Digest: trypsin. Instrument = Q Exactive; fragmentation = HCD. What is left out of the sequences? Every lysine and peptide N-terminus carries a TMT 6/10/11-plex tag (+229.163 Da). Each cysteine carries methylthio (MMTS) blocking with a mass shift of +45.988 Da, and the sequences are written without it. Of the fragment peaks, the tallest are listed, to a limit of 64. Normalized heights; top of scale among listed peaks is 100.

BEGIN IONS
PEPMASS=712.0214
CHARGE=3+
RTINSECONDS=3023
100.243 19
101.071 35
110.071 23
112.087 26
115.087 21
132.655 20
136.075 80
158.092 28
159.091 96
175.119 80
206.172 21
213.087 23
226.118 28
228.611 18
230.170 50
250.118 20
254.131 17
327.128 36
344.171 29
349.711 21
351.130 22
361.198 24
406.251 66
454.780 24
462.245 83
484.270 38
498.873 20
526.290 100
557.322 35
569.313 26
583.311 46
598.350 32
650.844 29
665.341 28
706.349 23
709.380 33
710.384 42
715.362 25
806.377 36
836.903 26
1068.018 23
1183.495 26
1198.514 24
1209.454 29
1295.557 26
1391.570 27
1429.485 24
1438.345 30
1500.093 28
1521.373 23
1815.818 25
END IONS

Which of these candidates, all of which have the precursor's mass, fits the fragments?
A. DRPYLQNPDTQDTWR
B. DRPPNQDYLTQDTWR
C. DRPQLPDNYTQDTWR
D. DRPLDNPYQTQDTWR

Option C.

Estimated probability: 99%
Ion assignments: 175.119 -> y1, 361.198 -> y2, 462.245 -> y3, 806.377 -> y6, 1198.514 -> y9, 1295.557 -> y10, 598.350 -> b3, 526.290 -> b7 2+, 583.311 -> b8 2+, 715.362 -> b10 2+, 836.903 -> b12 2+, 158.092 -> y1-NH3, 344.171 -> y2-NH3, 484.270 -> b2-NH3, 709.380 -> b4-NH3, 706.349 -> parent-NH3 3+, 213.087 -> int. PD, 226.118 -> int. PQ, 327.128 -> int. PDN, 101.071 -> Q immonium, 112.087 -> R-NH3 immonium, 136.075 -> Y immonium, 159.091 -> W immonium, 230.170 -> tag ion